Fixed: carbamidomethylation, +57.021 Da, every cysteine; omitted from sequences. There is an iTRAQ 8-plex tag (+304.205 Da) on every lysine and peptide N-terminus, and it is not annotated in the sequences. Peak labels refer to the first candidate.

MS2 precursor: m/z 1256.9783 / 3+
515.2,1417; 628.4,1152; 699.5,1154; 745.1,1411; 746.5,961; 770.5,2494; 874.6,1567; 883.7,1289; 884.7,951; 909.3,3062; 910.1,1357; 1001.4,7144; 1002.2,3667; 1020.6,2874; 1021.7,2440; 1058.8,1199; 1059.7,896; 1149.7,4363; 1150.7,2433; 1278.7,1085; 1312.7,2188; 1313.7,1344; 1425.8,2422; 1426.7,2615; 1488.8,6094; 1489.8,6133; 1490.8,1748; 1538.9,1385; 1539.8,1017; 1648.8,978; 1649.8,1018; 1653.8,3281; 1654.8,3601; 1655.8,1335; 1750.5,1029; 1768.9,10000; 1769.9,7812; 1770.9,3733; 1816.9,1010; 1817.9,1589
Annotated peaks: y5 (515.2) | y6 (628.4) | y7 (699.5) | y14^2+ (745.1) | b4 (746.5) | y8 (770.5) | b5 (874.6) | y9 (883.7) | y17^2+ (909.3) | y19^2+ (1001.4) | y10 (1020.6) | y20^2+ (1058.8) | y11 or b7 (1149.7) | y12 (1278.7) | b8 (1312.7) | b8 M+1 (1313.7) | b9 (1425.8) | b9 M+1 (1426.7) | y14 (1488.8) | y14 M+1 (1489.8) | b10 (1538.9) | b10 M+1 (1539.8) | y15 (1648.8) | y15 M+1 (1649.8) | b11 (1653.8) | b11 M+1 (1654.8) | b12 (1768.9) | b12 M+1 (1769.9) | y17 (1816.9)
Proposed sequence: ALEQQFQYILDDPSPACPLEEHLAALTAAPR
Match probability: 99%
PTMs: only the fixed ones
Molecular formula: C161[13C]7H262N43[15N]O52S
Monoisotopic mass: 3767.9136 Da
Intensity explained: 79%
Order taken from the database: A1-Q4, F6-Y8, P13-S14, P15-A16, P18-L19, T27-R31

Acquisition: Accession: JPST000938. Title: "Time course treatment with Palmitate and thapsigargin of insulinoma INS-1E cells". The sample was taken from Rattus rattus. Experimental condition: material: INS-1E insulinoma cells; strain: INS-1E. Protease for the digest: trypsin. These are CID spectra acquired on LTQ Orbitrap Velos. Fragment m/z values are accurate only to about 0.5.